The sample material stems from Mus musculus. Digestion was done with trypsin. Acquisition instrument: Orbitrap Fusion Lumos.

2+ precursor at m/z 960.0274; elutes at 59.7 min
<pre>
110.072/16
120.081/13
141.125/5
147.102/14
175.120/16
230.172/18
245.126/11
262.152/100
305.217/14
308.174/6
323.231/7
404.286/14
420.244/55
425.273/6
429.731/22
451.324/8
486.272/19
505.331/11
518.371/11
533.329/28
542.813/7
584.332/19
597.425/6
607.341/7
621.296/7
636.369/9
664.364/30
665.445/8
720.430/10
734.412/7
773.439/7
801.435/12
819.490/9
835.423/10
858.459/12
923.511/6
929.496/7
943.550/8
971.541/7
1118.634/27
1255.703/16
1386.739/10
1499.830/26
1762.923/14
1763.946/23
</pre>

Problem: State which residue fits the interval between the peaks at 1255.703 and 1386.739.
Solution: That is a gap of 131.036, so it matches methionine (M) (residue mass 131.040).

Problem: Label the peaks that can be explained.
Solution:
175.120 y1
262.152 y2
621.296 y5
835.423 y7
1118.634 y10
1255.703 y11
1386.739 y12
1499.830 y13
420.244 b1
533.329 b2
664.364 b3
801.435 b4
858.459 b5
971.541 b6
542.813 b7++
245.126 y2-NH3
584.332 b8-H2O++
505.331 a2
636.369 a3
773.439 a4
308.174 int HGL
110.072 imm H
305.217 tag ion

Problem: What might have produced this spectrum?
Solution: (+304.21)-DLMHGLITLMLDSR - secure, 99%

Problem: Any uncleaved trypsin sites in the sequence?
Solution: Count: 0.